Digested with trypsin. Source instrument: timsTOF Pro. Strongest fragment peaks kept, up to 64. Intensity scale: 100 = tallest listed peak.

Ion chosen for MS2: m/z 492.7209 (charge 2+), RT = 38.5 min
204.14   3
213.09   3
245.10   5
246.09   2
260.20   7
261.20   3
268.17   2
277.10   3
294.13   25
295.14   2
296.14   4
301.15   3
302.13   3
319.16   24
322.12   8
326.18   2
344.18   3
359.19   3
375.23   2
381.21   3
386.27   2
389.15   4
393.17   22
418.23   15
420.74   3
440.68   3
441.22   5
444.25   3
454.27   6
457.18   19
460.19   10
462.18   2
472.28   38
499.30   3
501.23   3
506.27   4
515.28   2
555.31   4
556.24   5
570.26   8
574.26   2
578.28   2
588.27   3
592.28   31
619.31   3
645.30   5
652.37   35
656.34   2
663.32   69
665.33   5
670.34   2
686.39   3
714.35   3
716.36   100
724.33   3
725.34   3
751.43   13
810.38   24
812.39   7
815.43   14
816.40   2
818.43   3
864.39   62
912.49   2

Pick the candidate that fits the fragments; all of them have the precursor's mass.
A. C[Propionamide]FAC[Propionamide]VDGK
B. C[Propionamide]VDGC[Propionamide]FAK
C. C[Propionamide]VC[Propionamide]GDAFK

Select A (C[Propionamide]FAC[Propionamide]VDGK).

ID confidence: 0.99
Interpreted peaks: {"a2": 294.13, "y3-H2O": 301.15, "y3-NH3": 302.13, "y3": 319.16, "b2": 322.12, "y4": 418.23, "y5-H2O": 574.26, "y5": 592.28, "y6-H2O": 645.30, "y6": 663.32, "y7": 810.38}